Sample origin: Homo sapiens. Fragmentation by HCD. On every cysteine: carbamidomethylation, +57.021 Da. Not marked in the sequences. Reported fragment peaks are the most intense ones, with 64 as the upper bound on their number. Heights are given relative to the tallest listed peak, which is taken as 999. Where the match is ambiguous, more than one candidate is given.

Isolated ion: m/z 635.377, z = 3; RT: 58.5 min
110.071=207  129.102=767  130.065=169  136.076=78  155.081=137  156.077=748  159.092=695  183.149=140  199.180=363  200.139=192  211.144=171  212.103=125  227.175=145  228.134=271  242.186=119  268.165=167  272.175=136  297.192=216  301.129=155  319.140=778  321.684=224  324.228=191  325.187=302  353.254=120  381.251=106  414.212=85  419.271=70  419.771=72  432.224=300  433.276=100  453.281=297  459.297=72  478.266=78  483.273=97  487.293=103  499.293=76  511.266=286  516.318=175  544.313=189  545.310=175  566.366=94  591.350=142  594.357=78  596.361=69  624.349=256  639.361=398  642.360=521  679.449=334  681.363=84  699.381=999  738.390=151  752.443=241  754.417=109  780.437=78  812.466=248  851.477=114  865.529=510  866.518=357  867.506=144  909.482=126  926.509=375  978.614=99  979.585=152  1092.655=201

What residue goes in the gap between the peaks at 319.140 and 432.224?
Here the gap is 113.084, a match for leucine or isoleucine (L/I) with its residue mass of 113.084.

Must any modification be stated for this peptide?
No reportable modification.

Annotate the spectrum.
156.077 -> y1+; 319.140 -> y2+; 432.224 -> y3+; 545.310 -> y4+; 642.360 -> y5+; 321.684 -> y5++; 699.381 -> y6+; 812.466 -> y7+; 926.509 -> y8+; 227.175 -> b2+; 566.366 -> b6+; 679.449 -> b7+; 865.529 -> b8+; 978.614 -> b9+; 1092.655 -> b10+; 301.129 -> y2-H2O+; 414.212 -> y3-H2O+; 909.482 -> y8-NH3+; 866.518 -> b16-NH3++; 199.180 -> a2+; 155.081 -> internal PG; 183.149 -> internal PL-CO; 200.139 -> internal IN-CO; 211.144 -> internal PL; 212.103 -> internal PGG; 228.134 -> internal IN; 242.186 -> internal LK; 268.165 -> internal LGP; 324.228 -> internal PLL; 325.187 -> internal PGGI; 381.251 -> internal LGPL; 487.293 -> internal PLLY; 511.266 -> internal PGGIW; 624.349 -> internal PGGIWI; 110.071 -> Imm-H; 136.076 -> Imm-Y; 159.092 -> Imm-W

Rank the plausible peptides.
1. ILKPGGIWINLGPLLYH - firm

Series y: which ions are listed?
y1, y2, y3, y4, y5, y6, y7 and y8.